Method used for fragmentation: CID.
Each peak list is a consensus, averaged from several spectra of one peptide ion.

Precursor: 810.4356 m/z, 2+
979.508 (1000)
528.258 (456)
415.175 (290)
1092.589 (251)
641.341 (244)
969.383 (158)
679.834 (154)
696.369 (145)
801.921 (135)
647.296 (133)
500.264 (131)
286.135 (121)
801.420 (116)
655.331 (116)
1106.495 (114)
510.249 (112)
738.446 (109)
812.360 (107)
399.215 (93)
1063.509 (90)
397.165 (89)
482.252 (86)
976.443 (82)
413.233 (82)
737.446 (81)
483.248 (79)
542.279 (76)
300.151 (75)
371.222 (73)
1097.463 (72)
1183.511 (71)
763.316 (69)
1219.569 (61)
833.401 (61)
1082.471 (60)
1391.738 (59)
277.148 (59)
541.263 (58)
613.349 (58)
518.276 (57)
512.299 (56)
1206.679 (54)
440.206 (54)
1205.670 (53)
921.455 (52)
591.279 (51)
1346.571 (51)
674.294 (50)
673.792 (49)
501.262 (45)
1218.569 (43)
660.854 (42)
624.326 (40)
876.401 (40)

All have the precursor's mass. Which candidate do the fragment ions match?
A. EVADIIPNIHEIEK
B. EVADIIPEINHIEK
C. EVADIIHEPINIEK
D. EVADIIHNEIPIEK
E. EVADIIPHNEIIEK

Best fit: A
How many b and y ions does each candidate match? 12 for A, 10 for B, 10 for C, 10 for D and 10 for E.

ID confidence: 99%
Identified fragments:
286.14,int VAD
300.15,b3
371.22,y3-H2O
397.17,b4-H2O
399.22,int VADI
413.23,int ADII
415.18,b4
500.26,y4-H2O
501.26,y4-H2O isotope
510.25,b5-H2O
518.28,y4
528.26,b5
591.28,int PNIHE
613.35,a6
641.34,b6
655.33,y5
660.85,y11²⁺
696.37,y12²⁺
801.42,precursor-H2O²⁺
801.92,precursor-H2O²⁺ isotope
979.51,y8
1092.59,y9
1205.67,y10
1206.68,y10 isotope
1391.74,y12